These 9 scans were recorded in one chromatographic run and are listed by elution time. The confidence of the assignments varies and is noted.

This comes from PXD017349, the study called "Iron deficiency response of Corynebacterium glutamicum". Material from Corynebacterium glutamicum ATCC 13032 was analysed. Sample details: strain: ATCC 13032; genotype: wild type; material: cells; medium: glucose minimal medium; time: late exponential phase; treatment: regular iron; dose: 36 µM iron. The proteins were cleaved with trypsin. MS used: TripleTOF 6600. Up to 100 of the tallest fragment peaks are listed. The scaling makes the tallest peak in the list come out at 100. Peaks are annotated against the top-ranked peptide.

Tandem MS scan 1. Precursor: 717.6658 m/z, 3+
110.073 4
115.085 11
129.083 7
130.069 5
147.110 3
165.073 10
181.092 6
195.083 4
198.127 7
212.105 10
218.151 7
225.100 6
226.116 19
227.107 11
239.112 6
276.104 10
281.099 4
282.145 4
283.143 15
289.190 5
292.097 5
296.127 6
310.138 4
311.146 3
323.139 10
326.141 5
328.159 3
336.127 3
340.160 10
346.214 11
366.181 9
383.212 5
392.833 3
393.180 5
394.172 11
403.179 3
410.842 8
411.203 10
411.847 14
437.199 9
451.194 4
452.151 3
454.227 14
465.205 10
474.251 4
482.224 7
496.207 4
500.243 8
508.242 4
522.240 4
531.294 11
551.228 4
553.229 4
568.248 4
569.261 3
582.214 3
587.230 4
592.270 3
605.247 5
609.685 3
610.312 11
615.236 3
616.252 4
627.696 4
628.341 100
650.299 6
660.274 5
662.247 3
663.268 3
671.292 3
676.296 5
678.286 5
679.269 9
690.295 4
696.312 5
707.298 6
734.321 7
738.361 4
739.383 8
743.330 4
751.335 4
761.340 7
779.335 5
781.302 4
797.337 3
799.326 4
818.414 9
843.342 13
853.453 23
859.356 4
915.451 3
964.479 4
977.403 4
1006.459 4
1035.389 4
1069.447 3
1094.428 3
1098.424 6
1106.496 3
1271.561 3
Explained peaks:
mz,ion
147.110,y(1) +K
218.151,y(2) +A
289.190,y(3) +A
346.214,y(4) +G
531.294,y(6) +GQ
628.341,y(7) +P
853.453,y(9) +PQ
276.104,b(2) +M(+15.99)Q
605.247,b(5) +NQS
843.342,b(7) +HT
1069.447,b(9) +PE
739.383,y(8)-NH3
964.479,y(10)-NH3
212.105,b(2)-CH4SO
587.230,b(5)-H2O
1106.496,b(10)-CH4SO
283.143,internal QPG
411.203,internal QPGQ
110.073,Imm-H
Interpretation: M(+15.99)QNQSHTPETQPQPGQGAAK
Estimated confidence: high, 99%
Intensity explained: 35%; Organism: Corynebacterium glutamicum

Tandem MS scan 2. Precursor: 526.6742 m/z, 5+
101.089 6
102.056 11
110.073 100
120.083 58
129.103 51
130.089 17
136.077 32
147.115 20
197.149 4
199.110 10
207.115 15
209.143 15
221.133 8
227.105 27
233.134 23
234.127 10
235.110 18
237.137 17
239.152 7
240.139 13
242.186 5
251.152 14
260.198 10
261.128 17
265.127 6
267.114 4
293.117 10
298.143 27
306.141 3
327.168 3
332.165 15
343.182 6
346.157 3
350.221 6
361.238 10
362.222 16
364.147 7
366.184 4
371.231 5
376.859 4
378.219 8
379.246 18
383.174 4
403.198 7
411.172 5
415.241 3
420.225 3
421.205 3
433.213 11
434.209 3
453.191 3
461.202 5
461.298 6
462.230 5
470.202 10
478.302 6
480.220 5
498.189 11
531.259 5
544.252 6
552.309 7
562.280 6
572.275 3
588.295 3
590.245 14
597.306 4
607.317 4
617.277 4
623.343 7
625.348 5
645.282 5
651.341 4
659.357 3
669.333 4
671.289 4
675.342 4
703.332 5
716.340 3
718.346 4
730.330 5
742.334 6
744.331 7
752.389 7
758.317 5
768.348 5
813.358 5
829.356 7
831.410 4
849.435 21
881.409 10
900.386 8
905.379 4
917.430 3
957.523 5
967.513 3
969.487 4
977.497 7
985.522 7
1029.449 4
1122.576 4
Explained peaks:
mz,ion
147.115,y(1) +K
260.198,y(2) +I
552.309,y(4) +YE
623.343,y(5) +A
752.389,y(6) +E
849.435,y(7) +P
242.186,b(2) +KL
379.246,b(3) +H
985.522,b(9)
1122.576,b(10) +H
129.103,y(1)-H2O
130.089,y(1)-NH3
371.231,y(3)-H2O
831.410,y(7)-H2O
361.238,b(3)-H2O
362.222,b(3)-NH3
461.298,b(4)-NH3
420.225,b(8)-NH3^2
967.513,b(9)-H2O
718.346,b(13)-H2O^2
957.523,a(9)
298.143,internal PEA
332.165,internal PYA
350.221,internal LHV
403.198,internal PYAA
434.209,internal YAAQ
531.259,internal PYAAQ
590.245,internal PEAYE
659.357,internal PYAAQK
703.332,internal PEAYEI
102.056,Imm-E
110.073,Imm-H
120.083,Imm-F
136.077,Imm-Y
Interpretation: KLHVFSGSEHPYAAQKPEAYEIK
Estimated confidence: fairly high, 90%
Intensity explained: 52%; Organism: Corynebacterium glutamicum

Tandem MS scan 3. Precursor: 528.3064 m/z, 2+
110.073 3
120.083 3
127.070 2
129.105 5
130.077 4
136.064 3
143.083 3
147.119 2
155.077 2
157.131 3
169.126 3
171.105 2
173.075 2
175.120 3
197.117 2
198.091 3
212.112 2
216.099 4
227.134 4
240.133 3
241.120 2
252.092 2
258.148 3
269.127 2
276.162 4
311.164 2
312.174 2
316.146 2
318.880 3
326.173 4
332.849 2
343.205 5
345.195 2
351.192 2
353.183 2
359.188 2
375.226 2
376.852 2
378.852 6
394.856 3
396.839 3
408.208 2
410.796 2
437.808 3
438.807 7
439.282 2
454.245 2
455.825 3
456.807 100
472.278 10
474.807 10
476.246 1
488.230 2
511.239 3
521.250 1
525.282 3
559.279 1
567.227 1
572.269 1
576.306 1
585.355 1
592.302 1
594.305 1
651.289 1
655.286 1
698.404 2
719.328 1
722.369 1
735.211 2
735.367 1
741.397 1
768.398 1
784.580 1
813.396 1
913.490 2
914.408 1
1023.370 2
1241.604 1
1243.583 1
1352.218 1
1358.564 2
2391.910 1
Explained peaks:
mz,ion
375.226,y(3) +VEK
472.278,y(4) +P
585.355,y(5) +I
216.099,b(2) +NT
258.148,y(2)-H2O
198.091,b(2)-H2O
269.127,b(3)-H2O
Interpretation: NTAAIIPVEK
Estimated confidence: medium, 65%
Close rivals: something else (very low, 35%)

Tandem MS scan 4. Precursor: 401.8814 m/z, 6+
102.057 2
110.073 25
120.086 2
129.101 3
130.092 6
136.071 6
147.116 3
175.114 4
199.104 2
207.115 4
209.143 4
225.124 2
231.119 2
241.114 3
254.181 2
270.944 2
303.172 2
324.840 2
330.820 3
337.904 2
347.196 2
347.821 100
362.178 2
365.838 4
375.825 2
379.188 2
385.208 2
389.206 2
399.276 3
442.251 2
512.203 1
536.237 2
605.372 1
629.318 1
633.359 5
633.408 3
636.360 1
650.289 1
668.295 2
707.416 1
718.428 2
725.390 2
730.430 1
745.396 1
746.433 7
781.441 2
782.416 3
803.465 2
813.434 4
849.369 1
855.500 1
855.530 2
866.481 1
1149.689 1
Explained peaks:
mz,ion
633.359,b(5)
746.433,b(6) +L
442.251,b(7)^2 +H
129.101,y(1)-H2O
102.057,Imm-E
110.073,Imm-H
Interpretation: LRHPELHLATEDHNVPTEGIK
Estimated confidence: low, 60%
Close rivals: something else (low, 40%)

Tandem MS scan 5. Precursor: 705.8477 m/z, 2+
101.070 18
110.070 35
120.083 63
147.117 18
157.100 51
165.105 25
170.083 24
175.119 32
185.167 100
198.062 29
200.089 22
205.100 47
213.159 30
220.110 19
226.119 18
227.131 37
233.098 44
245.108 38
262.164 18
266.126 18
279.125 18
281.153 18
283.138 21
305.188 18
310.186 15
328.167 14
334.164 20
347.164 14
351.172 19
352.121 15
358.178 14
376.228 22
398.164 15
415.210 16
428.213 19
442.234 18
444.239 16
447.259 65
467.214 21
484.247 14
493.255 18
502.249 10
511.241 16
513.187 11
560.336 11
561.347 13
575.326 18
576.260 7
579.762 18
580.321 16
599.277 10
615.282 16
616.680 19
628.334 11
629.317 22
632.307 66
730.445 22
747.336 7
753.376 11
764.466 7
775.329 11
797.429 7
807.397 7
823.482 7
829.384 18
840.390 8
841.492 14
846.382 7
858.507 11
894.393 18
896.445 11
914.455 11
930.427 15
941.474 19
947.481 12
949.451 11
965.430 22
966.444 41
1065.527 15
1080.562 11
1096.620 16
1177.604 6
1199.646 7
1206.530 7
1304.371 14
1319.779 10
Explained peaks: none made
Interpretation: no peptide assigned

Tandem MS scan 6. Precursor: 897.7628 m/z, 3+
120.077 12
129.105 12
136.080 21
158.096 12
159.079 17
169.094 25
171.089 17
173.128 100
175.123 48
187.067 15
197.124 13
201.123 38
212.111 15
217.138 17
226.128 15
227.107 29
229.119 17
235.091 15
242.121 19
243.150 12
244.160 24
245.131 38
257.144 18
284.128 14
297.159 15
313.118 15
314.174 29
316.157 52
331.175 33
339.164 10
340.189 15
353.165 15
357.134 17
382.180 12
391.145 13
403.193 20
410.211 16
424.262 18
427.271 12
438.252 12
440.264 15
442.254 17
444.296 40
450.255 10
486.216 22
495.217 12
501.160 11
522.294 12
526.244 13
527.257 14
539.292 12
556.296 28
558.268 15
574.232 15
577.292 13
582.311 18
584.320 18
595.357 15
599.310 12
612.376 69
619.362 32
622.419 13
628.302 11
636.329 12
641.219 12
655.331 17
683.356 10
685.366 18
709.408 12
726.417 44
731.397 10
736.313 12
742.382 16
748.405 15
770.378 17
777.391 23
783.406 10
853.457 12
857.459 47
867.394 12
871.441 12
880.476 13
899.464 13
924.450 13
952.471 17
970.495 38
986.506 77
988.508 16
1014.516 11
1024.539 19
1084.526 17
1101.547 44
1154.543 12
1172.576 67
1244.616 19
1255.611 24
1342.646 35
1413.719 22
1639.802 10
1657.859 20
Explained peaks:
mz,ion
444.296,y(4)
612.376,y(6) +PA
726.417,y(7) +N
857.459,y(8) +M
986.506,y(9) +E
1101.547,y(10) +D
1172.576,y(11) +A
201.123,b(2) +SL
970.495,b(10)
427.271,y(4)-NH3
595.357,y(6)-NH3
709.408,y(7)-NH3
1084.526,y(10)-NH3
1154.543,y(11)-H2O
1255.611,y(12)-CH4SO
1342.646,y(13)-CH4SO
1014.516,y(19)-H2O^2
952.471,b(10)-H2O
173.128,a(2)
Interpretation: SLDAGSDKPVPFASM(+15.99)ADEMNPALGVR
Estimated confidence: fairly high, 90%
Intensity explained: 34%; Organism: Corynebacterium glutamicum

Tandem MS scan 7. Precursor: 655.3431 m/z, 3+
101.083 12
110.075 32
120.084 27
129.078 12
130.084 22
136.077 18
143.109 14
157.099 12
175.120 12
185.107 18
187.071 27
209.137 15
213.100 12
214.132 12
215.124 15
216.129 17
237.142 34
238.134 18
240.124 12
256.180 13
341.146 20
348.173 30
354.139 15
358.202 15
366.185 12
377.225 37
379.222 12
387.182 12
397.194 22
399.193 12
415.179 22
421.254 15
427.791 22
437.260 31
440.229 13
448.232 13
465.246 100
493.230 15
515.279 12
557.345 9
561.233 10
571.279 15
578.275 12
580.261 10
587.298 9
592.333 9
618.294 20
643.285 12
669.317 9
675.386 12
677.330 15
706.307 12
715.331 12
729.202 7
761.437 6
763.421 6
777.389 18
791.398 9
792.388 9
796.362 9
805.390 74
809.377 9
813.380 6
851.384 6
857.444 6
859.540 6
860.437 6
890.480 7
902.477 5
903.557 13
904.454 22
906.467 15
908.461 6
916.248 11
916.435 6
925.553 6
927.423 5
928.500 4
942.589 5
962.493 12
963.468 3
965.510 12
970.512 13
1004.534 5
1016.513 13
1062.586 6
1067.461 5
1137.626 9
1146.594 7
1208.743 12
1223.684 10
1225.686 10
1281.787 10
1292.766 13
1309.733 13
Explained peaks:
mz,ion
377.225,y(3) +MVK
791.398,y(7)
890.480,y(8) +V
366.185,b(3) +HVE
465.246,b(4) +V
677.330,b(6) +PD
805.390,b(7) +Q
904.454,b(8) +V
130.084,y(1)-NH3
348.173,b(3)-H2O
209.137,a(2)
777.389,a(7)
341.146,internal PDQ
110.075,Imm-H
Interpretation: HVEVPDQVVAVGEEVMVK
Estimated confidence: fairly high, 90%
Intensity explained: 30%; Organism: Corynebacterium glutamicum

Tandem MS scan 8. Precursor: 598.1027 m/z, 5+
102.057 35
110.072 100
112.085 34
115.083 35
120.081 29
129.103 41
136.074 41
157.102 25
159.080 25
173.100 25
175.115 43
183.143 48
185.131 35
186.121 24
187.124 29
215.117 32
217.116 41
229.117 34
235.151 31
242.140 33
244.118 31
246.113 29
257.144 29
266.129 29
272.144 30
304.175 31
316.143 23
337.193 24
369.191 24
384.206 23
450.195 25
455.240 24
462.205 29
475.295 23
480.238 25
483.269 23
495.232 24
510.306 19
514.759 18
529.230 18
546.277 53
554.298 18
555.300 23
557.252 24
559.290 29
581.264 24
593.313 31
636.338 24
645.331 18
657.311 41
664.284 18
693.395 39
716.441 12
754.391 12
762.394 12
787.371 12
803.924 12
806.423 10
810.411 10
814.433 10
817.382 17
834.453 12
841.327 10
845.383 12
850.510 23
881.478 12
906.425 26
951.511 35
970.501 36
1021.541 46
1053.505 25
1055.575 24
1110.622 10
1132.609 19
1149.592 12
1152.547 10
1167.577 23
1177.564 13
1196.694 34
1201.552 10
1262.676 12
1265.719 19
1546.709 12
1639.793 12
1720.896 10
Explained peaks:
mz,ion
175.115,y(1) +R
475.295,y(4) +ATK
693.395,y(6) +FA
1021.541,y(9) +AEQ
1149.592,y(10) +Q
1262.676,y(11) +I
529.230,b(4)
110.072,Imm-H
112.085,Imm-R-NH3
120.081,Imm-F
Interpretation: IMM(+15.99)HQPSAGVGGTAADIAIQAEQFAATKR
Estimated confidence: very low, 35%
Close rivals: IM(+15.99)MHQPSAGVGGTAADIAIQAEQFAATKR (very low, 25%); something else (low, 40%)

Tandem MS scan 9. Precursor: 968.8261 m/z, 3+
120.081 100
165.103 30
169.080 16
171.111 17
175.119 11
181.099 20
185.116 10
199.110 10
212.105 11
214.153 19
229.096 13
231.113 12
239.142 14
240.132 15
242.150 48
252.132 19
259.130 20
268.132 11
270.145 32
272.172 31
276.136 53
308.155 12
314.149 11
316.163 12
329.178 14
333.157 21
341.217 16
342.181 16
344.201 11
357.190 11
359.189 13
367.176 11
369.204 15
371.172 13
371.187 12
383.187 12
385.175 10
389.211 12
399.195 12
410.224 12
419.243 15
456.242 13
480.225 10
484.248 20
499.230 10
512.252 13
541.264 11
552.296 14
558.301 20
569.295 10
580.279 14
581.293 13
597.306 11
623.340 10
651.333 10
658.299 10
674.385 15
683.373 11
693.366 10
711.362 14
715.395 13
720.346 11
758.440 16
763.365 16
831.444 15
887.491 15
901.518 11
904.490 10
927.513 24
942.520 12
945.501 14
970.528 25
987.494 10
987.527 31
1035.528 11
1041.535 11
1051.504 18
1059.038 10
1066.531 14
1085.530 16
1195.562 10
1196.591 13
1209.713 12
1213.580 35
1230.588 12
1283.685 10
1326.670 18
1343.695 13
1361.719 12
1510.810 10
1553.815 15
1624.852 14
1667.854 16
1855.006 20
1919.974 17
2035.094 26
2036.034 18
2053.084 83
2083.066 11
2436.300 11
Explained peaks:
mz,ion
175.119,y(1) +R
272.172,y(2) +P
419.243,y(3) +F
904.490,y(7)
1059.038,y(18)^2
242.150,b(3) +AGI
389.211,b(4) +F
758.440,y(6)-NH3
2053.084,y(18)-CH4SO
214.153,a(3)
120.081,Imm-F
Interpretation: AGIFQGVDPTAVNNLIQDM(+15.99)ETVRFPR
Estimated confidence: fairly high, 90%
Intensity explained: 21%; Organism: Corynebacterium glutamicum